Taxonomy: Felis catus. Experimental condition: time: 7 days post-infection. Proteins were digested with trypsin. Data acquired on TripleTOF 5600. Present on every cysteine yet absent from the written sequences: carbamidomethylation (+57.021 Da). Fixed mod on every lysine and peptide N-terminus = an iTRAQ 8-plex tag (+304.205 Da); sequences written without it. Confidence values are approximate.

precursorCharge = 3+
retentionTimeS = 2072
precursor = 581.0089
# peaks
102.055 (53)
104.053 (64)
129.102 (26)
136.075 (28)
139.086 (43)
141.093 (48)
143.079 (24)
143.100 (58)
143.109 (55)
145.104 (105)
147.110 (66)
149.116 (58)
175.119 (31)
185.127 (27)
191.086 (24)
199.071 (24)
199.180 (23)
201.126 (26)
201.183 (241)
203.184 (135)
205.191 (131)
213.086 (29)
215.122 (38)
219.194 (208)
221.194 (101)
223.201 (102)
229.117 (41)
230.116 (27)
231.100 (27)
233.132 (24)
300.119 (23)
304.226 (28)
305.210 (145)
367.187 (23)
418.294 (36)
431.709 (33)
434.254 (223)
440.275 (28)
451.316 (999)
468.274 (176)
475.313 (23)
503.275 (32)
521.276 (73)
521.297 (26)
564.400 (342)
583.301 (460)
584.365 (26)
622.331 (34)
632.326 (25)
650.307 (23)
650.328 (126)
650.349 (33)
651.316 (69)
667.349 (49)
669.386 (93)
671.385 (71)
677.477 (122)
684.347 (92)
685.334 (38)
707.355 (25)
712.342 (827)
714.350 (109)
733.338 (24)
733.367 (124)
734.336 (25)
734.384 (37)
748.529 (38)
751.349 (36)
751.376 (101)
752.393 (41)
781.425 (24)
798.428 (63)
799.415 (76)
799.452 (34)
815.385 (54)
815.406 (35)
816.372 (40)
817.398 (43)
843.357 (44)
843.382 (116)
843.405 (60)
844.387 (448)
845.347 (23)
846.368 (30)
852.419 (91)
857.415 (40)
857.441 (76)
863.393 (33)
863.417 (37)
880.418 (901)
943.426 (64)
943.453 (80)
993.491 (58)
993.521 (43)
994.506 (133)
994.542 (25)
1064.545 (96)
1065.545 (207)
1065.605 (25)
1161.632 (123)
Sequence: ESETELALLK
Estimated confidence: secure
Monoisotopic mass: 1740.0130 Da
Error: -4.7 ppm
Explained intensity: 36%
Backbone bonds with an ion: 9 of 9
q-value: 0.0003
Protein: MRH domain-containing protein (M6PR, A0ABI7ZR65)
Position in protein: 118-127
Taxon: Felis catus
Precursor neutral mass: 1740.005 Da
Identified fragments:
ion	m/z
imm E	102.055
intact tag	305.210
b1	434.254
y1	451.316
b2-H2O	503.275
b2	521.297
y2	564.400
a3	622.331
b3-H2O	632.326
b3	650.328
y3	677.477
b4-H2O	733.367
y4	748.529
b4	751.376
a5	852.419
b5	880.418
b6	993.491
b7	1064.545
Apparently also in the isolation window: YDEMVESMK (3+, m/z 580.63): b2 583.301, y3 669.386, b3 712.342, y4 798.428, b4 843.382